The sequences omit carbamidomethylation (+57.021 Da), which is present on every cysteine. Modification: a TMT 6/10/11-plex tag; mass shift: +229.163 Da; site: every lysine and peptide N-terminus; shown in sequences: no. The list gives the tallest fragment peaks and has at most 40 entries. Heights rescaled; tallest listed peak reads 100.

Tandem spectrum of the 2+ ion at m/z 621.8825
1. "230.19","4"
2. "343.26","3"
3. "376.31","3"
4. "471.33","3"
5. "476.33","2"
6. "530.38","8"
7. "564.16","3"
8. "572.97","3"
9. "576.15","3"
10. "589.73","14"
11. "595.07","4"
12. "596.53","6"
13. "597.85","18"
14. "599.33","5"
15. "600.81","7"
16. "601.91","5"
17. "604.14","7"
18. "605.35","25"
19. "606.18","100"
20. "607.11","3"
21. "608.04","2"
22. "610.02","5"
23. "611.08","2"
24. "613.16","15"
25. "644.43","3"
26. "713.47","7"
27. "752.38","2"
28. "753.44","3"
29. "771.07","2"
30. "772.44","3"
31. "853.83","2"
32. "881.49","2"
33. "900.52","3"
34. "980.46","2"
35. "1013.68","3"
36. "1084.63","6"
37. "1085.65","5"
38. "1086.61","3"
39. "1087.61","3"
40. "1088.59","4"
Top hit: LQQNPGK (prob. 90%)
Mods: only the fixed ones | Formula: C49[13C]8H97N13[15N]2O15 | Matched intensity: 18% | Bonds covered: 5 of 6 | Source protein: TBC1 domain family member 10A (TBC1D10A, Q9BXI6) | Residues: 131-137 | Organism: Homo sapiens | Measured neutral mass: 1241.750 Da | Order not fixed by the main ion series: P5-G6
Fragment ions:
- b1, 343.26
- y1, 376.31
- b2, 471.33
- y3, 530.38
- b3, 599.33
- parent-H2O++, 613.16
- y4, 644.43
- b4, 713.47
- y5, 772.44
- y6, 900.52

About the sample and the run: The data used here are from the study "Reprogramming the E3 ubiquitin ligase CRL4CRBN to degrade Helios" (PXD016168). The sample is from Homo sapiens. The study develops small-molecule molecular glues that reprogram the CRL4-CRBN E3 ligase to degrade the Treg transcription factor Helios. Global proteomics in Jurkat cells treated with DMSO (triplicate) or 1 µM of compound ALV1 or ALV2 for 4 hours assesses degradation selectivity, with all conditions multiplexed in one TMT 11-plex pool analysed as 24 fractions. Experimental condition: run type: fraction series; strain: Jurkat; material: cells; health: T-cell acute lymphoblastic leukemia cell line; time: 4 hours; tmt channels: vehicle (DMSO) x3, ALV1 1 µM, ALV2 1 µM; fraction: 11. Cleaved with trypsin. MS/MS on Orbitrap Fusion Lumos, fragmentation by CID. Fragment masses are of low resolution, good to about 0.5 m/z.